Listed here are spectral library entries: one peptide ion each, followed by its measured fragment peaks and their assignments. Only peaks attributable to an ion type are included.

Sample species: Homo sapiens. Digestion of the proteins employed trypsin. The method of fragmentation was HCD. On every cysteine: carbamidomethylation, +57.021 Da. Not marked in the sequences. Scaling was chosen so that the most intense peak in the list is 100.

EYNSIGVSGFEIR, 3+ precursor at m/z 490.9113
(120.081, 21) immonium F
(136.076, 13) immonium Y
(145.060, 4) int. SG
(173.127, 5) int. SI-CO
(175.118, 15) y1
(201.122, 4) int. SI
(265.118, 3) a2
(275.099, 4) b2-H2O
(277.116, 4) int. FE
(282.660, 10) y4^2
(288.202, 26) y2
(354.686, 6) y6^2
(389.144, 5) b3-H2O
(417.243, 27) y3
(421.171, 5) int. SGFE
(476.177, 16) b4-H2O
(564.313, 33) y4
(621.334, 60) y5
(646.278, 5) b6-H2O
(647.269, 4) b6-NH3
(664.288, 4) b6
(708.366, 100) y6
(864.454, 21) y8
Probability correct: 99%